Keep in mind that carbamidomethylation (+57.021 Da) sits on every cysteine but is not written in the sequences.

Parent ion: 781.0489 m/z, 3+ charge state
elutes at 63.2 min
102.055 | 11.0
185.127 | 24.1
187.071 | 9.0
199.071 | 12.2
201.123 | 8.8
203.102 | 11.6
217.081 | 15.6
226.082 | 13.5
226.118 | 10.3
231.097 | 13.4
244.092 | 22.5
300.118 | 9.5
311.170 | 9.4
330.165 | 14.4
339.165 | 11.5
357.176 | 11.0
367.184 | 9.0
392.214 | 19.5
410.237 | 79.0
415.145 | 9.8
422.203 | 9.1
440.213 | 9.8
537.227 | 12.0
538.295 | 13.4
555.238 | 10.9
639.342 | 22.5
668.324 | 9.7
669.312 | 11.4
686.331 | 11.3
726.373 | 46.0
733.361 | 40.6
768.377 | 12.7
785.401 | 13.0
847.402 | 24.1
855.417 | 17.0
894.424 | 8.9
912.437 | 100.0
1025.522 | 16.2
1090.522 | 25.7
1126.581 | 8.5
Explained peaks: 185.13 y1 +R(+10), 410.24 y3 +PQ, 538.30 y4 +Q, 639.34 y5 +T, 726.37 y6 +S, 855.42 y7 +E, 912.44 y8 +G, 1025.52 y9 +L, 244.09 b2 +EN, 357.18 b3 +L, 686.33 b6 +TDL, 785.40 b7 +V, 311.17 y5-18^2, 894.42 y8-18, 226.08 b2-18, 339.17 b3-18, 440.21 b4-18, 555.24 b5-18, 668.32 b6-18, 669.31 b6-17, 768.38 b7-17, 102.06 a1, 187.07 int(GE), 199.07 int(TD-18), 217.08 int(TD), 226.12 int(QP), 330.17 int(LTD)
Proposed peptides:
1. ENLTDLVVDTDTLGESTQPQR(+10), confident
Mods: a heavy SILAC label on R21; Chemical formula: C90[13C]6H159N23[15N]4O40; Error: -3.1 ppm; Matched intensity: 73%; Bond coverage: 12 of 20; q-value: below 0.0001; Order not shown by the fragments: E1-N2, T4-L6, V8-T12, P19-Q20

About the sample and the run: Species sampled: Homo sapiens. Sample conditions: strain: HEK293T; material: nuclear extract pull-down; extract: mononucleosome pull-down, in-gel digest; bait: H2AK119ub1 mononucleosome and unmodified H2A mononucleosome mixed. Protease used: trypsin. Instrument: Q Exactive (fragmentation by HCD).